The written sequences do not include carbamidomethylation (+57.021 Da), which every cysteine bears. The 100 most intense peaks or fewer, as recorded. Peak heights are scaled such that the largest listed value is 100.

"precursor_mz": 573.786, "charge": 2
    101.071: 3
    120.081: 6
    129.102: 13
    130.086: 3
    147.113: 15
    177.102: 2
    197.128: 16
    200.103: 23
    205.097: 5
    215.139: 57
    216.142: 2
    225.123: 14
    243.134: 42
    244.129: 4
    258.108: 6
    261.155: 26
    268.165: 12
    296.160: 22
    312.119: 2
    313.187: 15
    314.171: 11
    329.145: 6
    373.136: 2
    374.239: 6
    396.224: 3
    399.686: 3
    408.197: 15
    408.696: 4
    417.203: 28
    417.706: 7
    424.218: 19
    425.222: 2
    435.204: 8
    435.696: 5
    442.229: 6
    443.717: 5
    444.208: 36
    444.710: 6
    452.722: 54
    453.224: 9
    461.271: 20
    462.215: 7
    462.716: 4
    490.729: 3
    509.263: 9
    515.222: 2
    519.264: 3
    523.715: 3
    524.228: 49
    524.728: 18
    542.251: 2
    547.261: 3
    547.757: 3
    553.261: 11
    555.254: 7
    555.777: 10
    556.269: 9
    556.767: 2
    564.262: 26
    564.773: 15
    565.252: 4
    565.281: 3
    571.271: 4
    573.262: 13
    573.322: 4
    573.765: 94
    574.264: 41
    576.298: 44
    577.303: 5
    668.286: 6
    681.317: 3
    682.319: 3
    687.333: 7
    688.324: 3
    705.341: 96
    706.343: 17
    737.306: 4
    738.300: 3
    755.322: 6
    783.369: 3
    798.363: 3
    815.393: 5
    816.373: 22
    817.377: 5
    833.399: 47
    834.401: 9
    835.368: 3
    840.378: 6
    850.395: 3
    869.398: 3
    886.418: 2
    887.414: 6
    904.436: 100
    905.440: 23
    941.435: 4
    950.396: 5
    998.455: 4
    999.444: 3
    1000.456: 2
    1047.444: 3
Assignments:
147.113  y_1
261.155  y_2
374.239  y_3
461.271  y_4
576.298  y_5
705.341  y_6
833.399  y_7
417.203  y_7++
904.436  y_8
452.722  y_8++
509.263  y_9++
243.134  b_2
314.171  b_3
442.229  b_4
571.271  b_5
886.418  b_8
129.102  y_1-H2O
130.086  y_1-NH3
244.129  y_2-NH3
687.333  y_6-H2O
815.393  y_7-H2O
816.373  y_7-NH3
408.197  y_7-H2O++
887.414  y_8-NH3
443.717  y_8-H2O++
444.208  y_8-NH3++
225.123  b_2-H2O
296.160  b_3-H2O
424.218  b_4-H2O
553.261  b_5-H2O
668.286  b_6-H2O
755.322  b_7-H2O
215.139  a_2
200.103  int. AQ
258.108  int. QE
313.187  int. LAQ
329.145  int. AQE
373.136  int. QED
101.071  imm Q
216.142  a_2 iso1
408.696  y_7-H2O++ iso1
417.706  y_7++ iso1
425.222  b_4-H2O iso1
444.710  y_8-NH3++ iso1
453.224  y_8++ iso1
577.303  y_5 iso1
706.343  y_6 iso1
817.377  y_7-NH3 iso1
834.401  y_7 iso1
905.440  y_8 iso1
Likeliest peptide: ELAQEDSLNK (confidence 0.99)
Calculated mass: 1145.5564 Da | Neutral mass: 1145.557 Da | Stretches of unproven order: none

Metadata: Fragmentation used: HCD. No biological sample was used; the peptides were synthesised.